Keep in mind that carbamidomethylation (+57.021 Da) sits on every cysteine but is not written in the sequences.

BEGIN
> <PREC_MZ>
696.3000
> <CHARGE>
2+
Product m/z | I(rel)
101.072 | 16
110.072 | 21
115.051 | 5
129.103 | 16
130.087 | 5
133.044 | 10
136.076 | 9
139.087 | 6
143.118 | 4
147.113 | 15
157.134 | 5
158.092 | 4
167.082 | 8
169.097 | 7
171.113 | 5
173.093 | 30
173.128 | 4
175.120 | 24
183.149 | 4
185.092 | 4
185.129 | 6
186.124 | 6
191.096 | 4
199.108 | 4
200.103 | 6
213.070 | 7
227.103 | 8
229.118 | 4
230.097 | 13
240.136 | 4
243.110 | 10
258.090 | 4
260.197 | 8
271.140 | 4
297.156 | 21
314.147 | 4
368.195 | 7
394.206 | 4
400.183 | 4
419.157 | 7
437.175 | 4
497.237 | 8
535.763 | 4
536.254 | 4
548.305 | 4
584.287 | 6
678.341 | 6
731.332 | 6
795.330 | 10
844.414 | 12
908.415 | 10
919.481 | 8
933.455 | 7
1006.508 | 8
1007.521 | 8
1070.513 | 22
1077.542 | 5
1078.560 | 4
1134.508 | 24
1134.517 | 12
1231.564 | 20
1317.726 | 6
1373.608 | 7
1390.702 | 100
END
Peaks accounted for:
* 175.120 = y1
* 437.175 = y3
* 536.254 = y4
* 795.330 = y7
* 908.415 = y8
* 1134.508 = y10
* 1231.564 = y11
* 258.090 = b2
* 158.092 = y1-NH3
* 731.332 = y7-CH4SO
* 844.414 = y8-CH4SO
* 1070.513 = y10-CH4SO
* 133.044 = a1
* 230.097 = a2
Proposed sequence: CPPELSGDVM[+15.9949]DR
How sure: confident, 99%
Formula: C55H90N16O22S2
Theoretical neutral mass: 1390.5857 Da
Cleavages seen: 7 of 11
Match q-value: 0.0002
Protein match: Cell shape-determining protein MreB (mreB2, A0ABY3Z675)
Position in protein: 268-279
Species: Streptomyces rimosus
Residues the ladder does not order: P3-E4, S6-D8, M10-D11

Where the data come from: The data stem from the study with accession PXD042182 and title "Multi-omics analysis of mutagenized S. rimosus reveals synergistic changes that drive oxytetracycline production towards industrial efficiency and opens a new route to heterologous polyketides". The sample was taken from Streptomyces rimosus subsp. rimosus. Sample conditions: material: cells. Proteins were subjected to digestion with trypsin. Instrument for these spectra: Q Exactive HF. Fragment m/z values are singly charged equivalents where a charge could be assigned, and as recorded otherwise.